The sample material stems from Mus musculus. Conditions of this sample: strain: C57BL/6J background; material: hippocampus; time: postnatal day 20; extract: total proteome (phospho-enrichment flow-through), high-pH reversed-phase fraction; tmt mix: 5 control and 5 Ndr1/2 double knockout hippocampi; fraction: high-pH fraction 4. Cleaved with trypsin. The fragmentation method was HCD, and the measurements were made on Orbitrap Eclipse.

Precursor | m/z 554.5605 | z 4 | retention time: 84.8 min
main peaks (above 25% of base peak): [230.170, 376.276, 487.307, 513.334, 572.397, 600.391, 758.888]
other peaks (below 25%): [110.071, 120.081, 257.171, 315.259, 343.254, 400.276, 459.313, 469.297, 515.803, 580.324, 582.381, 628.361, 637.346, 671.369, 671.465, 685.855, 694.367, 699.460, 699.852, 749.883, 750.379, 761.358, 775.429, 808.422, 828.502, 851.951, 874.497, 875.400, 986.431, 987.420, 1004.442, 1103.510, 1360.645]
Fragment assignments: 376.28 y1 +K[+229.1629], 513.33 y2 +H, 257.17 y2^2+, 628.36 y3 +D, 775.43 y4 +F, 874.50 y5 +V, 515.80 y6^2+ +R, 580.32 y7^2+ +E, 637.35 y8^2+ +N, 694.37 y9^2+ +N, 758.89 y10^2+ +E, 808.42 y11^2+ +V, 343.25 b1 +[+229.1629]-L, 400.28 b2 +G, 487.31 b3 +S, 600.39 b4 +L, 699.46 b5 +V, 828.50 b6 +E, 671.37 b10^2+, 851.95 b13^2+ +VFD, 685.86 y9-NH3^2+, 749.88 y10-H2O^2+, 750.38 y10-NH3^2+, 469.30 b3-H2O, 582.38 b4-H2O, 315.26 a1, 459.31 a3, 572.40 a4, 671.47 a5, 110.07 immonium H, 120.08 immonium F, 230.17 intact tag
ID: [+229.1629]-LGSLVENNERVFDHK[+229.1629] (0.99)
Formula: C92[13C]8H161N25[15N]2O29; Calculated mass: 2214.2163 Da; Error: -1.5 ppm; Bonds covered: 14 of 14; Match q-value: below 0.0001; Taxon: Mus musculus; Residues whose order the peaks leave open: none